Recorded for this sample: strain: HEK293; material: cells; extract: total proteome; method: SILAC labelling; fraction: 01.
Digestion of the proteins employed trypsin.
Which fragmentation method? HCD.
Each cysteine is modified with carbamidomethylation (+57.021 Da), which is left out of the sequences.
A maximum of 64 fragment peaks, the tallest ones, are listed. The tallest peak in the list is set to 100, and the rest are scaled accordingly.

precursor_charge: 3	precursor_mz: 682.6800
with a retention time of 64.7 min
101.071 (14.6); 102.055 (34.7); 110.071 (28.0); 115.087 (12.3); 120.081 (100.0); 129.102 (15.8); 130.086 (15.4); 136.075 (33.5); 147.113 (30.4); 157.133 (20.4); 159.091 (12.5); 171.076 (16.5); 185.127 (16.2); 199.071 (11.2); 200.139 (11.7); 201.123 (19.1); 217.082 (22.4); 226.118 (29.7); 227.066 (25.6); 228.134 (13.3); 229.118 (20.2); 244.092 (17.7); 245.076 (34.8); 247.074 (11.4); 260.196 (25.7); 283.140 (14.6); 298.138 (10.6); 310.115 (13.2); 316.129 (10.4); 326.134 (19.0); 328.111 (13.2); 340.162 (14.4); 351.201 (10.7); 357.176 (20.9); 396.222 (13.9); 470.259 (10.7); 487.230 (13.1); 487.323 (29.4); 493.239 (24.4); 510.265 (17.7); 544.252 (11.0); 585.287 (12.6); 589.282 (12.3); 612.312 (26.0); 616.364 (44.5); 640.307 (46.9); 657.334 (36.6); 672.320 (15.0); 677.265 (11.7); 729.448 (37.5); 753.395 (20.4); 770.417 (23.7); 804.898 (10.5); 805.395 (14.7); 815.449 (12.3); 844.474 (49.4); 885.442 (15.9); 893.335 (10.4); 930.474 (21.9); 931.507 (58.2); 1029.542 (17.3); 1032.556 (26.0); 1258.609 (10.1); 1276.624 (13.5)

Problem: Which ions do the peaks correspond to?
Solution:
immonium Q: 101.071
immonium E: 102.055
immonium F: 120.081
y1-18: 129.102
y1-17: 130.086
y1: 147.113
internal NL-28: 200.139
internal ID-28: 201.123
internal DE-28: 217.082
internal PQ: 226.118
internal DE-18: 227.066
internal NL: 228.134
internal ID: 229.118
internal EN: 244.092
internal DE: 245.076
y2: 260.196
internal GPQ: 283.140
internal PQN: 340.162
internal IEN: 357.176
b4: 396.222
internal IENL: 470.259
internal PQNF: 487.230
y4: 487.323
b5-17: 493.239
b5: 510.265
y5: 616.364
b6-17: 640.307
b6: 657.334
y6: 729.448
b7-17: 753.395
b7: 770.417
y7: 844.474
b8: 885.442
y8: 931.507
y9: 1032.556
y11-18: 1258.609
y11: 1276.624

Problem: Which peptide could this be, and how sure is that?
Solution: LGPQNFIDETSDIENLLK, probability 0.99

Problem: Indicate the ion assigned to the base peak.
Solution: m/z 120.081 corresponds to immonium F, i.e. the immonium ion of phenylalanine.